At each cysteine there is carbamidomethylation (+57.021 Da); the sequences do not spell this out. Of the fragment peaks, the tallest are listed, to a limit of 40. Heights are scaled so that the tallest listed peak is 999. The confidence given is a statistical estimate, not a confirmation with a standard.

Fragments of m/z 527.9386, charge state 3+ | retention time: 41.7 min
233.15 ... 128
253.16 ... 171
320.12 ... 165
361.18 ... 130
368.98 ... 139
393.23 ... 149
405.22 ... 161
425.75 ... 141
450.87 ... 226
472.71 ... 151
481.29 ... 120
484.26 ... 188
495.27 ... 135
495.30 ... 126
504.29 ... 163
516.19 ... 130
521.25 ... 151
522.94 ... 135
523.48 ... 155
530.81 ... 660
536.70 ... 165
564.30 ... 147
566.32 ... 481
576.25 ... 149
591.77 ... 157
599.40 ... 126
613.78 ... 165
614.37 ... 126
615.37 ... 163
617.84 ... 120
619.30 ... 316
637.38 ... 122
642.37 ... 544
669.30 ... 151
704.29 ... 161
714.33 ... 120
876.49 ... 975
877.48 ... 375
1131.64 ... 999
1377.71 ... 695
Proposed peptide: IRAPGFPHLAAMDW
Match confidence: almost certain
Formula: C74H108N20O17S
Precursor error: +1.1 ppm
Matched intensity: 56%
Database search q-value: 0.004
Protein: NADH-quinone oxidoreductase subunit D (nuoD, Q9A6X4)
Location: 359-372
Organism: Caulobacter vibrioides
Precursor neutral mass: 1580.794 Da
Cleavage: one end was not made by the enzyme
Order taken from the database: I1-G5, P7-H8, L9-A10
Explained peaks:
m/z 320.12: y2 +DW
m/z 495.30: b5
m/z 642.37: b6 +F
m/z 876.49: b8 +PH
m/z 530.81: b10^2 +LA
m/z 1131.64: b11 +A
m/z 566.32: b11^2
m/z 1377.71: b13 +MD
m/z 614.37: a6
m/z 393.23: int HLAA
m/z 495.27: int FPHL
m/z 877.48: b8 iso1

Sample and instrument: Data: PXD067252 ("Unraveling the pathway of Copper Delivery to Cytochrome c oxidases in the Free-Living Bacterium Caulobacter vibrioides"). Sample source (organism): Caulobacter vibrioides NA1000. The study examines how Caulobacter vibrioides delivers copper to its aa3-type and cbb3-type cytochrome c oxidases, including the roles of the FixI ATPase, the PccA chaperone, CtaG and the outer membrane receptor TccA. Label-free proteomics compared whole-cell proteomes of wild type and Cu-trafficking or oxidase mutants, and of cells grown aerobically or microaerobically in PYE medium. Sample conditions: strain: NA1000; material: whole cells. The enzyme used for digestion was trypsin. The mass spectrometer was timsTOF Pro.